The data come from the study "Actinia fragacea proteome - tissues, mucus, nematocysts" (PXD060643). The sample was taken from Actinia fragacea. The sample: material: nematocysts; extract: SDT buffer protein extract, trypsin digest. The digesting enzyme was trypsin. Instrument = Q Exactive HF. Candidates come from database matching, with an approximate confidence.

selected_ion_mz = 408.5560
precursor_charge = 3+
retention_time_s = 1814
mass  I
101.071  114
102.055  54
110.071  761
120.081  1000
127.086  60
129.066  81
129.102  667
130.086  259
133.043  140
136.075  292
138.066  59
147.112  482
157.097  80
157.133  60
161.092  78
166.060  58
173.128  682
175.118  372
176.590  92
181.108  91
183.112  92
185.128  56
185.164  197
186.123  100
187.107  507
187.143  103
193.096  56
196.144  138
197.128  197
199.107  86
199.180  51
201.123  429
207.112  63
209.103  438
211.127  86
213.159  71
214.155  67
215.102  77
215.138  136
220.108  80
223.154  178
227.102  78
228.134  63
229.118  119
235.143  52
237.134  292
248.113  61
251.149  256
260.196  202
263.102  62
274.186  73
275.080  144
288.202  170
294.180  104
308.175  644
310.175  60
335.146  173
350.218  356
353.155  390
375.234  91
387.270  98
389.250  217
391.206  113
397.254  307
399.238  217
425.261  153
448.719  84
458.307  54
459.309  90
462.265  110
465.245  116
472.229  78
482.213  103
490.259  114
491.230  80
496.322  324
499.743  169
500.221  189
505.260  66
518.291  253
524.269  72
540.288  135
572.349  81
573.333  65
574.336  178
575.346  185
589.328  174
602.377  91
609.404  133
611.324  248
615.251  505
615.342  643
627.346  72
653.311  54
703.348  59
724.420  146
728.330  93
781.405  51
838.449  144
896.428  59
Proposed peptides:
  HAGSFDIVHIK (prob. 0.99)
Modifications: none; Elemental formula: C56H86N16O15; Monoisotopic mass: 1222.6459 Da; Matched intensity: 37%; Source protein: 40S ribosomal protein S4 (LOC116290685, A0A6P8HDA6); Position in protein: 229-239
Peak labels:
mz,ion
147.112,y1
260.196,y2
397.254,y3
496.322,y4
609.404,y5
209.103,b2
353.155,b4
500.221,b5
615.251,b6
728.330,b7
129.102,y1-18
130.086,y1-17
248.113,b3-18
335.146,b4-18
482.213,b5-18
181.108,a2
472.229,a5
350.218,int(IVH)
465.245,int(DIVH)
110.071,H immonium
120.081,F immonium